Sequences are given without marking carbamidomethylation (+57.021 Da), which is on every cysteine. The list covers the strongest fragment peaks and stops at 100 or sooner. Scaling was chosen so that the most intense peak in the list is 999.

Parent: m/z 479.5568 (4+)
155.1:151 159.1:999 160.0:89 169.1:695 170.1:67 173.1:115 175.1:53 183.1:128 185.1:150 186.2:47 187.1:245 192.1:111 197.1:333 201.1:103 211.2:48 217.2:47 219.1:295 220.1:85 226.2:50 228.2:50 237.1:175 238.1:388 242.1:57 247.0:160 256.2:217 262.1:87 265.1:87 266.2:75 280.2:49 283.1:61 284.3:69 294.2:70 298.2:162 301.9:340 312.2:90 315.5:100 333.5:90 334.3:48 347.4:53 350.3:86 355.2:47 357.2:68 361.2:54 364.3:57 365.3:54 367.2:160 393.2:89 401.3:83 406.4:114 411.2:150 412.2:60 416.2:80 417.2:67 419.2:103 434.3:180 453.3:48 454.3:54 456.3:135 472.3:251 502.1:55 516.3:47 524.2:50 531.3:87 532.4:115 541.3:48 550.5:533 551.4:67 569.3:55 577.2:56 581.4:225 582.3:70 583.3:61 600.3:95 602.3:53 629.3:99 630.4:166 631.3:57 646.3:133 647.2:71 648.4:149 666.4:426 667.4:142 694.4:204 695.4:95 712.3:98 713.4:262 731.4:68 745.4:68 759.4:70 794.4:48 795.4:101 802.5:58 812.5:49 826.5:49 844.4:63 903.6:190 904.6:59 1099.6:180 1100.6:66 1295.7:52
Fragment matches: 155.1 = y1 +K(+8); 256.2 = y2 +T; 355.2 = y3 +V; 456.3 = y4 +T; 569.3 = y5 +I; 666.4 = y6 +P; 802.5 = y7 +K(+8); 903.6 = y8 +T; 502.1 = y9++ +V; 1099.6 = y10 +P; 550.5 = y10++; 367.2 = y10+++; 600.3 = y11++ +V; 1295.7 = y12 +P; 187.1 = b2 +SV; 284.3 = b3 +P; 238.1 = y2-H2O; 169.1 = b2-H2O; 602.3 = b6-H2O; 159.1 = a2; 648.4 = y12++ or y6-H2O; 667.4 = y6 M+1; 904.6 = y8 M+1; 1100.6 = y10 M+1
Peptide: SVPVTK(+8)PVPVTK(+8)PITVTK(+8)
Est. probability: 0.99
Modified residues: a heavy SILAC label on K6, a heavy SILAC label on K12 and a heavy SILAC label on K18; Calculated monoisotopic mass: 1914.1980 Da; Precursor error: +0.1 ppm; Bonds covered: 14 of 17; Protein match: Zinc finger protein 512B (ZNF512B, Q96KM6); Residues: 263-280; Species: Homo sapiens

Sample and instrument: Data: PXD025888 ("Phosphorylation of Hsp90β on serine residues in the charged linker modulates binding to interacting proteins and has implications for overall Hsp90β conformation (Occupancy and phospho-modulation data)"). Organism: Homo sapiens. Human Hsp90β phosphorylation at two linker serines was measured in cultured cell lines by targeted mass spectrometry, and compared across stresses, drugs and cellular compartments. Wild type and a non-phosphorylatable double alanine mutant were also compared for interacting proteins. For these measurements the instrument was Orbitrap Fusion. Low-resolution MS/MS; allow 0.5 m/z on fragment masses.